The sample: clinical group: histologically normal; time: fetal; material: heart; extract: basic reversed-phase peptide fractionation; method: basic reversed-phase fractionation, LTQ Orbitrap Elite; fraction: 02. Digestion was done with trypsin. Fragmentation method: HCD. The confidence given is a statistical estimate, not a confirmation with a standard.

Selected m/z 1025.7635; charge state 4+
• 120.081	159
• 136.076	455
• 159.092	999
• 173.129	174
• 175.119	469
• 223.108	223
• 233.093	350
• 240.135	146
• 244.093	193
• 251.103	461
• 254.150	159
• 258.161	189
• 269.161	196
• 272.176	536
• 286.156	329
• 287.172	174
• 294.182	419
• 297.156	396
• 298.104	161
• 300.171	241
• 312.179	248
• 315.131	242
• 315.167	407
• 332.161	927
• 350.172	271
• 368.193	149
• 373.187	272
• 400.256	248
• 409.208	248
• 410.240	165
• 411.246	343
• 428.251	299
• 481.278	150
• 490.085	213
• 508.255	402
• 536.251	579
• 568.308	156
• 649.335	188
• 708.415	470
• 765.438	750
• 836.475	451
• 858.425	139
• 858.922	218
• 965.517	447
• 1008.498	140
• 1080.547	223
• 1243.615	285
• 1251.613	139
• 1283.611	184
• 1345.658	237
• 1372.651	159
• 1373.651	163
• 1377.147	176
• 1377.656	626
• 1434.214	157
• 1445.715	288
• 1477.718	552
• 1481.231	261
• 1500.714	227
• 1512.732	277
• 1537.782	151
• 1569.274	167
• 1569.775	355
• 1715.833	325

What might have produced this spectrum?
YSVWIGGSILASLSTFQQM[Oxidation]WISKQEYDEAGPSIVHR
How sure: almost certain

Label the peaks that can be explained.
159.092 -> imm(W), 332.161 -> b3-H2O, 765.438 -> y7, 536.251 -> b4, 272.176 -> int WI-CO, 708.415 -> y6, 175.119 -> y1, 251.103 -> b2, 136.076 -> imm(Y), 836.475 -> y8, 965.517 -> y9, 315.167 -> int IGGS, 508.255 -> a4, 1569.775 -> y27++ isotope, 233.093 -> b2-H2O, 411.246 -> y3, 286.156 -> int VW, 1715.833 -> y15, 1243.615 -> y11, 1512.732 -> y26++, 373.187 -> int SVW, 350.172 -> b3, 312.179 -> y2, 300.171 -> int WI, 1500.714 -> y13, 223.108 -> a2, 1080.547 -> y10, 858.922 -> y15++ isotope, 258.161 -> int VW-CO, 649.335 -> b5, 1377.147 -> y23++, 1569.274 -> y27++, 1373.651 -> y12 isotope, 1372.651 -> y12, 120.081 -> imm(F), 858.425 -> y15++

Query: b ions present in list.
b2, b3, b4 and b5.

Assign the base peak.
Peak m/z 159.092 -> imm(W): the immonium ion of tryptophan.

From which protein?
Actin, aortic smooth muscle (ACTA2, P62736), residues 339 to 374; the same sequence is also encoded elsewhere (other genes: 1).